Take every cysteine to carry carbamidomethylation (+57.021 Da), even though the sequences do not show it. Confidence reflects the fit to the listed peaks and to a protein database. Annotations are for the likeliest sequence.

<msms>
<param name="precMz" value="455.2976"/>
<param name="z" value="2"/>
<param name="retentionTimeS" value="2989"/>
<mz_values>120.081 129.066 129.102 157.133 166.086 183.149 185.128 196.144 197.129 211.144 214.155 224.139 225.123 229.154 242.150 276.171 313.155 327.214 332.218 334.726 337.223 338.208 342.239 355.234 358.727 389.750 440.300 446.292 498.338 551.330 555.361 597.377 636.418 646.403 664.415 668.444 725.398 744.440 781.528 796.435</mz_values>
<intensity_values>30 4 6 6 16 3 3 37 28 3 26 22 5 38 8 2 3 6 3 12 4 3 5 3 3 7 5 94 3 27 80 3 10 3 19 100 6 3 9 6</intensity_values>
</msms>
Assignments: {"229.154": "y(2)", "342.239": "y(3)", "498.338": "y(4)", "555.361": "y(5)", "668.444": "y(6)", "334.726": "y(6)^2", "781.528": "y(7)", "242.150": "b(2)", "355.234": "b(3)", "389.750": "b(7)^2", "211.144": "y(2)-H2O", "224.139": "b(2)-H2O", "225.123": "b(2)-NH3", "337.223": "b(3)-H2O", "338.208": "b(3)-NH3", "551.330": "b(5)-NH3", "276.171": "b(5)-NH3^2", "664.415": "b(6)-NH3", "332.218": "b(6)-H2O^2", "214.155": "a(2)", "446.292": "parent-H2O^2", "327.214": "LGR internal", "440.300": "LLGR internal"}
First choice: QLLGRLPL (prob. 0.99)
Modified residues: none
Chemical formula: C42H76N12O10
Calculated monoisotopic mass: 908.5807 Da
Precursor mass error: -0.1 ppm
Explained intensity: 74%
Bonds covered: 7 of 7
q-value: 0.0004
Protein: Small ribosomal subunit protein mS34 (MRPS34, P82930)
Neutral mass: 908.581 Da
Order taken from the database: none

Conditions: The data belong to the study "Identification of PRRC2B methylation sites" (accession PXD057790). Material from Homo sapiens was analysed. Sample details: strain: HEK 293T; extract: chymotrypsin digest. Protease used: chymotrypsin. Acquired on Q Exactive with HCD.